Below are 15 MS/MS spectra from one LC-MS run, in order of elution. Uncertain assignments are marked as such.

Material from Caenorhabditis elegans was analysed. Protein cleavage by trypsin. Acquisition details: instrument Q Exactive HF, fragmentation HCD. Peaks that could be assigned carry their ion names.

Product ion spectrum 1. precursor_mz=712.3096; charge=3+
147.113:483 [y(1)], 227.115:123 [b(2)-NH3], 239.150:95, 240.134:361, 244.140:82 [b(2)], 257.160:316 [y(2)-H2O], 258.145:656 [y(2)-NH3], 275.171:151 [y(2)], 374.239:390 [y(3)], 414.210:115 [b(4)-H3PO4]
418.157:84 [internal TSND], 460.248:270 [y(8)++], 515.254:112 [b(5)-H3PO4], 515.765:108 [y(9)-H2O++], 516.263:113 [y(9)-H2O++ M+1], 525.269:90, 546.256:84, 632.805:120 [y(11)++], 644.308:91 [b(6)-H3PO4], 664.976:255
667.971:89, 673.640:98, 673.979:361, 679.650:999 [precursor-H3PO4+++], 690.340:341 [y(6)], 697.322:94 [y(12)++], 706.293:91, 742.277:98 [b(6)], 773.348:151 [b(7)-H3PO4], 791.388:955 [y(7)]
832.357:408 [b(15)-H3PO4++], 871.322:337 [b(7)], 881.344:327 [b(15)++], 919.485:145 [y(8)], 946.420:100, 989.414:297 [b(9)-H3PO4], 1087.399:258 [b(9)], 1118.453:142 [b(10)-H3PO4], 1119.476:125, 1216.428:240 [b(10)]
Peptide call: SRTS[Phospho]TEESEEKTSNDVQK
Conf.: 0.55
Runners-up: SRT[Phospho]STEESEEKTSNDVQK (confidence 0.25); SRTST[Phospho]EESEEKTSNDVQK (confidence 0.15)
These differ only in where the modification sits.
From protein: Striatin N-terminal domain-containing protein (cash-1, A0A486WY88)

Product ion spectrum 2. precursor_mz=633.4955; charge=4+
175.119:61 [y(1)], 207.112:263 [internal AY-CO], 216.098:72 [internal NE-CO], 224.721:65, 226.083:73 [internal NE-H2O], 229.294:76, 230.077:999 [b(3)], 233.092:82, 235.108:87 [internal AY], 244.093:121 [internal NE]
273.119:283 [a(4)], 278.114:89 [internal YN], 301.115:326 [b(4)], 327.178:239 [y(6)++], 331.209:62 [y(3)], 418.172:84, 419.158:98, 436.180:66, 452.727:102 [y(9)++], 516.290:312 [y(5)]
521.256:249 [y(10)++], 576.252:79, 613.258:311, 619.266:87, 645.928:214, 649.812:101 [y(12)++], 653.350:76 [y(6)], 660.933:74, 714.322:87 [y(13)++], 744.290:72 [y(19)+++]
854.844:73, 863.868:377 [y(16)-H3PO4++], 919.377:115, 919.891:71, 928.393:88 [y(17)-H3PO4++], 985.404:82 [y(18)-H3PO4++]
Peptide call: GGDAYNEDS[Phospho]DEEQHGGHHGQGVR
Conf.: 0.99
Runners-up: nothing close
PTMs: phosphorylation on S9
Error: -0.1 ppm
Bonds covered: 10 of 22
From protein: DNaJ domain (Prokaryotic heat shock protein) (dnj-19, O16303)

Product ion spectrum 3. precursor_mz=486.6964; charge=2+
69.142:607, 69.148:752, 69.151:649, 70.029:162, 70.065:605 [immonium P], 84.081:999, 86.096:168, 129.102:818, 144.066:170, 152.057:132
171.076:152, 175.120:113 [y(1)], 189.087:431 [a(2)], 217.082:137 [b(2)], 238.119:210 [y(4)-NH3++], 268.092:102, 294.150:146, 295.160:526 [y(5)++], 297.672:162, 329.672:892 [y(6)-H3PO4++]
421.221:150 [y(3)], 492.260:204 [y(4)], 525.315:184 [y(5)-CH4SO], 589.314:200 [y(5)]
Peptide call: DTS[Phospho]PAM[Oxidation]VR
Conf.: 0.99
Runners-up: nothing close
PTMs: phosphorylation on S3 and oxidation on M6
Error: -0.1 ppm
Bonds covered: 5 of 7
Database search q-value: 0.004
From protein: Aggrecan core protein (CELE_T23E7.2, H2KZS2)

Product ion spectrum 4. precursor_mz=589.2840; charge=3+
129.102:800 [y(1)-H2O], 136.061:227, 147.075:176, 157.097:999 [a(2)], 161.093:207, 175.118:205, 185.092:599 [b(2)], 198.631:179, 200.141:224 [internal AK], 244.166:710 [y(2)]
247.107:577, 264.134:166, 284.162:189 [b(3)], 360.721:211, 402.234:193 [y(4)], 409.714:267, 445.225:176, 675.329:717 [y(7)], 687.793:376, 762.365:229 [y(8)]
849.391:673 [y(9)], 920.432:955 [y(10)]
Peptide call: SPVAKS[Phospho]PVASSSADASPK
Conf.: 0.90
Runners-up: nothing close
PTMs: phosphorylation on S6
Error: +0.4 ppm
Bonds covered: 8 of 17
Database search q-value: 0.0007
From protein: HMG (hmg-11, G5EEL9)

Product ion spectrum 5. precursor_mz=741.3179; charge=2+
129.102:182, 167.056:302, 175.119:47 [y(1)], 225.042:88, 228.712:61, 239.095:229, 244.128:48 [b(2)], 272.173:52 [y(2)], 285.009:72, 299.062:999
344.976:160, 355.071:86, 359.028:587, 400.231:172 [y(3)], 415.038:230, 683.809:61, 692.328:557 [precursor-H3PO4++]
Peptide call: KDDDGGVIS[Phospho]DQPR
Conf.: 0.90
Runners-up: nothing close
PTMs: phosphorylation on S9
Error: +1.2 ppm
Bonds covered: 4 of 12
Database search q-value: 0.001
From protein: Synaptosomal-associated protein (ric-4, A5PEW5)

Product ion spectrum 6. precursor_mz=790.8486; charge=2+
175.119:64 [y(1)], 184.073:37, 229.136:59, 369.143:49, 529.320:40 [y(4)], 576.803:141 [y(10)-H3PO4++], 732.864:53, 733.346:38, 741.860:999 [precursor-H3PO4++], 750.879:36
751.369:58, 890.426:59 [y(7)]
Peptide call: SAGDLSC[Carbamidomethyl]PPS[Phospho]PTRR
Conf.: 0.85
Runners-up: nothing close
PTMs: carbamidomethylation on C7 and phosphorylation on S10
Error: +0.8 ppm
Bonds covered: 3 of 13
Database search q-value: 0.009
From protein: GLOBIN domain-containing protein (glb-24, Q8MPY8)

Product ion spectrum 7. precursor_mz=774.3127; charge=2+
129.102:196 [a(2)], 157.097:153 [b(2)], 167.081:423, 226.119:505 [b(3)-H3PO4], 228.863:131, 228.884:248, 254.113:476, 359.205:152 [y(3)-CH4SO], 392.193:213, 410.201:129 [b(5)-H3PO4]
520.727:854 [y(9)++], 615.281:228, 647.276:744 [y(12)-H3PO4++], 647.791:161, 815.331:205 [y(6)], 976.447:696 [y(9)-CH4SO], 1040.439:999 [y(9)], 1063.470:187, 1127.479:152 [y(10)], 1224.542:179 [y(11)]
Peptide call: GVS[Phospho]PSPGAYNDTM[Oxidation]R
Conf.: 0.90
Runners-up: nothing close
PTMs: phosphorylation on S3 and oxidation on M13
Error: -1.0 ppm
Bonds covered: 5 of 13
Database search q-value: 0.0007
From protein: Protein unc-112 (unc-112, Q18685)

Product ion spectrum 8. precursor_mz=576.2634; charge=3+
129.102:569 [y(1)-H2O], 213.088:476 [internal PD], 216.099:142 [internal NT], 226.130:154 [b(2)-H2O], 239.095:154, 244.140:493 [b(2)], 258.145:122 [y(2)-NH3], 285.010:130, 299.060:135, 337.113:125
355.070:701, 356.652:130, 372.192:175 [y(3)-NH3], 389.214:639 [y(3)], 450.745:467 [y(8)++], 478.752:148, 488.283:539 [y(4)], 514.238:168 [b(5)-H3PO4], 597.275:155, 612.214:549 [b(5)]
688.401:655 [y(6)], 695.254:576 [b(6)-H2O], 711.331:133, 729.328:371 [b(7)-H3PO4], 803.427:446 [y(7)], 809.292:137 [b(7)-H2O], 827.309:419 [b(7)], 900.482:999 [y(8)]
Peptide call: RSS[Phospho]SNTNPDSLVNQK
Conf.: 0.40
Runners-up: RS[Phospho]SSNTNPDSLVNQK (confidence 0.40); RSSS[Phospho]NTNPDSLVNQK (confidence 0.15)
These differ only in where the modification sits.
From protein: Ras-associating domain-containing protein (lin-33, Q9TYQ5)

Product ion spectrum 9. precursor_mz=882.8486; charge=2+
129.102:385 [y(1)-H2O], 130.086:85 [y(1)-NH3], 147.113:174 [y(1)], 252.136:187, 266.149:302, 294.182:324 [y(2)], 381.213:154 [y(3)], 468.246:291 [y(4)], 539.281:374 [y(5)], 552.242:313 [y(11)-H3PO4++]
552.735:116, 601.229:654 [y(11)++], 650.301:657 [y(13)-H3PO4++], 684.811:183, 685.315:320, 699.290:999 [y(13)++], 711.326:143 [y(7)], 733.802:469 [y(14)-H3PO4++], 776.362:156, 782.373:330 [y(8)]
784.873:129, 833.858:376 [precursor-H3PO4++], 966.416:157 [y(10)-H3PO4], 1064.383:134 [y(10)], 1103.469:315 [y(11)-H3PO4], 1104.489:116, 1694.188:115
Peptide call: ISS[Phospho]PVHS[Phospho]DAGDASSFK
Conf.: 0.98
Runners-up: nothing close
PTMs: phosphorylation on S3 and phosphorylation on S7
Error: +1.2 ppm
Bonds covered: 10 of 15
From protein: AO13 ankyrin (unc-44, Q17343)

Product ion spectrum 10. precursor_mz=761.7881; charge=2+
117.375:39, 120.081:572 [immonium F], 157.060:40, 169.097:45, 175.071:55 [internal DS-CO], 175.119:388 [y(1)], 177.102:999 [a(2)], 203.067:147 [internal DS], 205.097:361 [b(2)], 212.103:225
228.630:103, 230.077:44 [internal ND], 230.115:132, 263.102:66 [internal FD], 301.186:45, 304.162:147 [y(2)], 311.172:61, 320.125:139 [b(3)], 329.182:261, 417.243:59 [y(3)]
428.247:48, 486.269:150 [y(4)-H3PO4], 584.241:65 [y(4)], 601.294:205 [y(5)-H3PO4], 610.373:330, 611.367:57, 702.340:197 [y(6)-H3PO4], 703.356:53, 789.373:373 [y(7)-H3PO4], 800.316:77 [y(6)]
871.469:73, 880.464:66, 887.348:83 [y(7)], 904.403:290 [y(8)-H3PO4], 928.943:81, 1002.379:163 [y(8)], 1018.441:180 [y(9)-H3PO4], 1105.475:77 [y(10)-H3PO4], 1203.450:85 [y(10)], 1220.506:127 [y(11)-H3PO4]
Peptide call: GFDSNDSTDS[Phospho]LER
Conf.: 0.99
Runners-up: nothing close
PTMs: phosphorylation on S10
Error: -0.3 ppm
Bonds covered: 9 of 12
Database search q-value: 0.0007
From protein: GPS domain-containing protein (fmil-1, U4PMB9)

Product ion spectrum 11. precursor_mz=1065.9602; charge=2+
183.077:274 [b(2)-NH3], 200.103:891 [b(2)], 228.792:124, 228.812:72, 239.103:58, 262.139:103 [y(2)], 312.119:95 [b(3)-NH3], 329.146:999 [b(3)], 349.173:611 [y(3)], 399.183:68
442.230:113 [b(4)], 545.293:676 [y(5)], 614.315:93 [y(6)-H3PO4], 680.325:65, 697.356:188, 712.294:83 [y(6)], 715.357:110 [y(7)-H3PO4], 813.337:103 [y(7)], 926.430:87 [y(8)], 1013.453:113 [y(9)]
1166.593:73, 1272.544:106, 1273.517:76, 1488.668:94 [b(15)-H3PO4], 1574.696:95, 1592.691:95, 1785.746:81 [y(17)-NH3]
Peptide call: AQELSDESGSNSITS[Phospho]PVSDK
Conf.: 0.99
Runners-up: nothing close
PTMs: phosphorylation on S15
Error: +2.7 ppm
Bonds covered: 10 of 19
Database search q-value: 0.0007
From protein: Kinesin-like protein unc-104 (unc-104, P23678)

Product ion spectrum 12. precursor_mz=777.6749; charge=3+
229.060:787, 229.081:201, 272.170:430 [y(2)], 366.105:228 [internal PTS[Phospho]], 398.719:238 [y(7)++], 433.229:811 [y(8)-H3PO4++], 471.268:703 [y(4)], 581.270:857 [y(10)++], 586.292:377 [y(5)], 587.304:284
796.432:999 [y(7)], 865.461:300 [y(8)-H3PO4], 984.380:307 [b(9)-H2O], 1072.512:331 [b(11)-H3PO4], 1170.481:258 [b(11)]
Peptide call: KFSTNEGAS[Phospho]PAPTS[Phospho]PIDAQPR
Conf.: 0.55
Runners-up: KFS[Phospho]TNEGASPAPTS[Phospho]PIDAQPR (confidence 0.20); KFST[Phospho]NEGASPAPTS[Phospho]PIDAQPR (confidence 0.15)
These differ only in where the modification sits.
From protein: Expressed conserved protein (CELE_M01H9.3, H2L0G8)

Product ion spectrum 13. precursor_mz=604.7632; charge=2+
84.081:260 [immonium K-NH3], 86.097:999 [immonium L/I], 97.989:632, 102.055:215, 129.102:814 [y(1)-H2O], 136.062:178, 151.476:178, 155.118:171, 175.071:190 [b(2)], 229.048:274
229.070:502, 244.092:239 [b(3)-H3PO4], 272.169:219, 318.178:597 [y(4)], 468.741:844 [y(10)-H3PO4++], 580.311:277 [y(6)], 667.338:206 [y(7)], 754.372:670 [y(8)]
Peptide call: SSS[Phospho]LSSYVGGGK
Conf.: 0.95
Runners-up: nothing close
PTMs: phosphorylation on S3
Error: -0.3 ppm
Bonds covered: 5 of 11
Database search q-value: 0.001
From protein: GHMP kinase C-terminal domain-containing protein (mvk-1, A0A8S4QB65)

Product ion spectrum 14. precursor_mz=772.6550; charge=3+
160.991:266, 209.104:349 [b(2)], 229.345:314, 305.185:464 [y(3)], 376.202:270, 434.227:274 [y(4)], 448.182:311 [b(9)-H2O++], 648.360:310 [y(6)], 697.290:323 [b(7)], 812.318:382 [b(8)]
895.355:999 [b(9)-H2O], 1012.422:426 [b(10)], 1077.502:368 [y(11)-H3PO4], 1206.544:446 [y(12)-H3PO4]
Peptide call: AHSSDAQDTVESS[Phospho]ASDTLESAK
Conf.: 0.45
Runners-up: AHSSDAQDTVESSAS[Phospho]DTLESAK (confidence 0.35); AHSSDAQDTVES[Phospho]SASDTLESAK (confidence 0.10)
These differ only in where the modification sits.
From protein: Plant Late Embryo Abundant (LEA) related (lea-1, H2FLL1)

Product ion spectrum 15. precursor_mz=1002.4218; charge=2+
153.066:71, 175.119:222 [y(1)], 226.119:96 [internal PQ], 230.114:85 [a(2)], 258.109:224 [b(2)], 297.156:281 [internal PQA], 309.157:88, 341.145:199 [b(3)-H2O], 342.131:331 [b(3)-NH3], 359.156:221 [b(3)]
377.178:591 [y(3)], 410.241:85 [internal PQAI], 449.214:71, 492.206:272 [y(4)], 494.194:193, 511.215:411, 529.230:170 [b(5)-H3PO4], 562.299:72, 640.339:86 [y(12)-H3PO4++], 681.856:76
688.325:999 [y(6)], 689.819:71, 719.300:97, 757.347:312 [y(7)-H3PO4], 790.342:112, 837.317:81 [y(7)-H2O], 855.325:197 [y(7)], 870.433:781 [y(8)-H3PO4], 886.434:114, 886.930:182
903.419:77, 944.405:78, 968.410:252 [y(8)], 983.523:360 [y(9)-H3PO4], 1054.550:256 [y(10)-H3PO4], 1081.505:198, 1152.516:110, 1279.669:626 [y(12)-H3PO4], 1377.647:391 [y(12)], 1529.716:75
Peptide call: QETST[Phospho]PQAILS[Phospho]PVDSDR
Conf.: 0.50
Runners-up: QETS[Phospho]TPQAILS[Phospho]PVDSDR (confidence 0.45)
These differ only in where the modification sits.
From protein: AO13 ankyrin (unc-44, Q17343)